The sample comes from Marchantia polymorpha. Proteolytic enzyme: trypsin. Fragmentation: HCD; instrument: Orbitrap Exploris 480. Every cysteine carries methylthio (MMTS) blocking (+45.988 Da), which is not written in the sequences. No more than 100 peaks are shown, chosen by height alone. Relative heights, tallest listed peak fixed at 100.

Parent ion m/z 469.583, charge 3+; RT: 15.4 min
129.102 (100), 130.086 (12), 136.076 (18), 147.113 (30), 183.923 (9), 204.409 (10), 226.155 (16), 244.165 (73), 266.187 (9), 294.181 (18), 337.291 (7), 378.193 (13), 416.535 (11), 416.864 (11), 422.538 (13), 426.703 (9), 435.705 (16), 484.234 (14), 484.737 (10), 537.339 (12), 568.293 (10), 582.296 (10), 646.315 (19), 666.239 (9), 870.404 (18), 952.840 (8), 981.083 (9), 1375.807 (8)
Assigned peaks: 147.113: y1, 244.165: y2, 537.339: y5, 646.315: b8, 870.404: b10, 435.705: b10 2+, 484.234: b11 2+, 582.296: b13 2+, 129.102: y1-H2O, 130.086: y1-NH3, 226.155: y2-H2O, 426.703: b10-H2O 2+, 294.181: int PPV, 484.737: b11 2+ isotope
Putative IDs:
1) KGSAGTSGHSPPVPK [90%]
Modified residues: none | Elemental formula: C60H99N19O20 | Calculated monoisotopic mass: 1405.7314 Da | Precursor neutral mass: 1405.727 Da